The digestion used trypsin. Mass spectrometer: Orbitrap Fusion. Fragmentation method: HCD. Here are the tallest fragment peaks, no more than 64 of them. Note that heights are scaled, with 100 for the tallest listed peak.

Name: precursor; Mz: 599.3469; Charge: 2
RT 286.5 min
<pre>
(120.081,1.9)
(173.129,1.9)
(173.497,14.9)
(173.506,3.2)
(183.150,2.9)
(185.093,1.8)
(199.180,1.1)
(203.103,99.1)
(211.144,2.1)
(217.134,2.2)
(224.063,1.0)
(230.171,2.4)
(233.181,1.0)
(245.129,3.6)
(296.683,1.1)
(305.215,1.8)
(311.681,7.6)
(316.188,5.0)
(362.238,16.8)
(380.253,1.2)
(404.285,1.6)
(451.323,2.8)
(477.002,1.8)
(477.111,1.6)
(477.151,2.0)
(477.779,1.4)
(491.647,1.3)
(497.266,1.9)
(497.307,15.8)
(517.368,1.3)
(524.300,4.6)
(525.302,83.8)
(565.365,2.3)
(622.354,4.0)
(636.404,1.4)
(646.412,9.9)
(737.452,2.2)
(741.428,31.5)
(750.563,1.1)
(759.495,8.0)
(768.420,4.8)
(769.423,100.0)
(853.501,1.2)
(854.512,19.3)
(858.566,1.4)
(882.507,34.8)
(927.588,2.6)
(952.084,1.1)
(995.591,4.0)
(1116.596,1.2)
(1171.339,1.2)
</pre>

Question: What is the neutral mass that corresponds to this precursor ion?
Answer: 1196.679 Da, calculated as (m/z − 1.00728) × 2.

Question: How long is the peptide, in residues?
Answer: Residue count: 8.

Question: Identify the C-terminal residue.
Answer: Proline (P).

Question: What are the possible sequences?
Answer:
  (tmtpro)-VFMSLLSP (prob. 90%)

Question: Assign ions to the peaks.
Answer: imm. F at 120.081; y2-18 at 185.093; y2 at 203.103; intact tag at 305.215; y3 at 316.188; b1 at 404.285; a4 at 741.428; b4 at 769.423; a5 at 854.512; b5 at 882.507; b6 at 995.591

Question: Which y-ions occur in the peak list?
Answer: y2 and y3.

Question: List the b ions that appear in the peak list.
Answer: b1, b4, b5 and b6.